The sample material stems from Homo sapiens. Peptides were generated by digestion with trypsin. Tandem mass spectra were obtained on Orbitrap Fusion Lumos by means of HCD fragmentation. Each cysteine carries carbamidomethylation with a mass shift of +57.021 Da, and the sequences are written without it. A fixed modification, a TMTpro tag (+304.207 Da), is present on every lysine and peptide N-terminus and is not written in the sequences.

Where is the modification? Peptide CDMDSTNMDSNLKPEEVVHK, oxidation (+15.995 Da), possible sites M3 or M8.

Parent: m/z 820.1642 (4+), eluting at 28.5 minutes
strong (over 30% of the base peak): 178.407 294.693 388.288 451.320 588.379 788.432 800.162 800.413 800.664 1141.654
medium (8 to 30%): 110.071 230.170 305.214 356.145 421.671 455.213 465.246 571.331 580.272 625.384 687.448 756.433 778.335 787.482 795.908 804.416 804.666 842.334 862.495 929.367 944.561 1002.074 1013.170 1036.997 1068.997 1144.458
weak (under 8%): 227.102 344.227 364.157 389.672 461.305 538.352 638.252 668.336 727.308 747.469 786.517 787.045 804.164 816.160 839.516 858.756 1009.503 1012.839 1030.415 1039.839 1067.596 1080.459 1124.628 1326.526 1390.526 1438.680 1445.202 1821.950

Site assignment: M3 (CDM[Oxidation]DSTNMDSNLKPEEVVHK). Placement on M3 fits b4 at 842.334, b5 at 929.367 and b7 at 1144.458; placement on M8 does not.

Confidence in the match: 99%
Annotated peaks: y2 588.38, y1 451.32, y7 1141.65, y2^2 294.69, whole tag 305.21, b4 842.33, y3 687.45, b13^2 1069.00, b2 580.27, precursor-CH4SO^4 isotope 804.42, int PEE 356.15, y7^2 571.33, b5 929.37, imm. H 110.07, y8^2 787.48, precursor-CH4SO^4 2nd isotope 804.67, y12^2 1002.07, b7 1144.46, y11^2 944.56, int PEEV 455.21, b4-CH4SO 778.34, b1 465.25, precursor-CH4SO^4 804.16, y3^2 344.23, b3 727.31, int SNLK 747.47, b9 1390.53, b7-CH4SO 1080.46, b6 1030.42, y4 786.52, y13^2 1067.60, b9-CH4SO 1326.53